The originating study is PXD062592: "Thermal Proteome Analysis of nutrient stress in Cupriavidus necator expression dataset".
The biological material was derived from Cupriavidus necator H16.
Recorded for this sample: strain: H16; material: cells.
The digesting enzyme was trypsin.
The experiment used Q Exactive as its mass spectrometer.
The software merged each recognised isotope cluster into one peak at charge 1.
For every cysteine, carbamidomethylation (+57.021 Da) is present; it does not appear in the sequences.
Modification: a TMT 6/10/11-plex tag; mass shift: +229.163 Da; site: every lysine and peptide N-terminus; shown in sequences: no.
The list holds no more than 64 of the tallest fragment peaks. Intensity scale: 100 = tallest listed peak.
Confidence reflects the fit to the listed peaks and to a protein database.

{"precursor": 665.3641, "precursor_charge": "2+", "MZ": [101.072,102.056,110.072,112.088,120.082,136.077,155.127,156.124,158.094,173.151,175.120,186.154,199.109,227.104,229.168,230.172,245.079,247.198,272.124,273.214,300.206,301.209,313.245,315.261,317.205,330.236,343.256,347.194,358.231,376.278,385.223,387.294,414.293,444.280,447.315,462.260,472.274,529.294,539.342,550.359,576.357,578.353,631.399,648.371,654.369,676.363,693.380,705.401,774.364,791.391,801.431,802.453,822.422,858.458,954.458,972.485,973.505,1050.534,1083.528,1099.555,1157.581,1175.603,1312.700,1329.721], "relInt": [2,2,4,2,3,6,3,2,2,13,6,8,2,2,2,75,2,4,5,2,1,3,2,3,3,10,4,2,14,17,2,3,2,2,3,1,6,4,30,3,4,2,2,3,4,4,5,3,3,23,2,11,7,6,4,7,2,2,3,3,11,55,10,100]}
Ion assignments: 376.278 = y1 +K | 539.342 = y2 +Y | 654.369 = y3 +D | 801.431 = y4 +F | 858.458 = y5 +G | 358.231 = b1 +Q | 472.274 = b2 +N | 529.294 = b3 +G | 676.363 = b4 +F | 791.391 = b5 +D | 954.458 = b6 +Y | 774.364 = b5-17 | 330.236 = a1 | 444.280 = a2 | 648.371 = a4 | 1329.721 = precursor | 101.072 = imm Q | 120.082 = imm F | 136.077 = imm Y | 230.172 = tag ion
Peptide call: QNGFDYK, 99%
PTMs: only the fixed ones
Elemental formula: C55[13C]8H94N12[15N]2O17
Monoisotopic mass: 1328.7130 Da
Error: +0.5 ppm
Bond coverage: 6 of 6
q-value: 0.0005